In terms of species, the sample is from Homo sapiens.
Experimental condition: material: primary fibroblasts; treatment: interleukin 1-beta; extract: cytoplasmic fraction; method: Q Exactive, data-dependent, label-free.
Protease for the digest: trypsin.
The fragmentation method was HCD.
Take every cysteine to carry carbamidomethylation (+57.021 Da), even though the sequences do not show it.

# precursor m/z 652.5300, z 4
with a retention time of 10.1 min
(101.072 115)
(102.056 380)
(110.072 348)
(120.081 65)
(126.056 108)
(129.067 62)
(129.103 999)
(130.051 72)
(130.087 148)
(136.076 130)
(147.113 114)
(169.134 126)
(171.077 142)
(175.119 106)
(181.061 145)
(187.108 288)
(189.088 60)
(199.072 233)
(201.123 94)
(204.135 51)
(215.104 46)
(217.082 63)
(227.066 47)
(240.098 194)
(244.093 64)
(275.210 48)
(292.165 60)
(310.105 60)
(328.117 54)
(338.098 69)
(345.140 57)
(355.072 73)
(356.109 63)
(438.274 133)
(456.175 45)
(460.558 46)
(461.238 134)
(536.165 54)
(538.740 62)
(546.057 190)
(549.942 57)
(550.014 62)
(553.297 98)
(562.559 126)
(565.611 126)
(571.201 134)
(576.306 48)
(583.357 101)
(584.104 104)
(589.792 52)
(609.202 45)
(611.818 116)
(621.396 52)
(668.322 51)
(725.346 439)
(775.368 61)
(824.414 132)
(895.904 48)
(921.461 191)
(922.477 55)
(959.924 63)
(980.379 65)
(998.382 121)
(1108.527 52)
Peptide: ESEQDVEDSQN[+0.9840]HTGEPVGDDYKK (0.55); alternatively ESEQDVEDSQ[+0.9840]NHTGEPVGDDYKK (0.25); alternatively ESEQDVEDSQNHTGEPVGDDYKK as its M+1 isotope (0.05)
Organism: Homo sapiens; Neutral mass: 2606.091 Da
Fragment annotation (first sequence):
y1 +K	147.113
y2 +K	275.210
y3 +Y	438.274
y4 +D	553.297
y5 +D	668.322
y6 +G	725.346
y7 +V	824.414
y8 +P	921.461
y8++	461.238
y16++	895.904
b2 +ES	217.082
y1-H2O	129.103
y1-NH3	130.087
b2-H2O	199.072
b3-H2O	328.117
b4-H2O	456.175
b5-H2O	571.201
a1	102.056
a2	189.088
int SEQ	345.140
imm. Q	101.072
imm. H	110.072
imm. Y	136.076